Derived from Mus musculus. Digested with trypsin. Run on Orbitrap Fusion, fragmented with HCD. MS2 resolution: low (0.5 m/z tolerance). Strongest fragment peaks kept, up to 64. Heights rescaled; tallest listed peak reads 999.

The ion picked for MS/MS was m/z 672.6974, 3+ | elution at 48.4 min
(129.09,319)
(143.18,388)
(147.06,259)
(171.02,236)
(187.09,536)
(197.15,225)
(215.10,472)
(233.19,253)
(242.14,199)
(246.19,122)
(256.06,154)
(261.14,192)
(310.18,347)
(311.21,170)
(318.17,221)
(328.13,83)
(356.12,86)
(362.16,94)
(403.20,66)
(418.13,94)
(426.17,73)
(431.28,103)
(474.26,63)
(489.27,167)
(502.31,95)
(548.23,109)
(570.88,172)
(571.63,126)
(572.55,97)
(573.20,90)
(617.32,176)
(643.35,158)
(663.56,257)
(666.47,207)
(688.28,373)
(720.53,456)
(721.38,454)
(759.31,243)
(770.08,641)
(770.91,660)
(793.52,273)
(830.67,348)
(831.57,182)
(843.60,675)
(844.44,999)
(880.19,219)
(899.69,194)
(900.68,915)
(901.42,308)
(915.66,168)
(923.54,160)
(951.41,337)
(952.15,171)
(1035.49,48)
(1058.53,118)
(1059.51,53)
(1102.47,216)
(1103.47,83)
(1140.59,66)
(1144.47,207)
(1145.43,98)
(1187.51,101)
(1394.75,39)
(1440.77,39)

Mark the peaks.
m/z 129.09: y(1)-H2O
m/z 143.18: a(2)
m/z 147.06: y(1)
m/z 171.02: b(2)
m/z 318.17: b(3)
m/z 403.20: a(4)
m/z 418.13: y(4)
m/z 431.28: b(4)
m/z 474.26: a(5)
m/z 489.27: y(5)
m/z 502.31: b(5)
m/z 573.20: b(6) or b(11)(2+)
m/z 617.32: y(6)
m/z 688.28: y(7)
m/z 759.31: y(8)
m/z 793.52: y(16)(2+)
m/z 923.54: y(18)(2+)
m/z 1058.53: y(11)
m/z 1059.51: y(11) M+1
m/z 1144.47: b(11)
m/z 1145.43: b(11) M+1
m/z 1187.51: y(12)

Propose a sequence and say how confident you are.
AVFLAAQKEADLAAQAEAAK 99%

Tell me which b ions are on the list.
b2, b3, b4, b5 and b11.

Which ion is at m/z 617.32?
The signal at m/z 617.32 is annotated y(6): the last 6 residues (QAEAAK), charge 1+.

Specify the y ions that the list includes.
y1, y4, y5, y6, y7, y8, y11, y12, y16 and y18.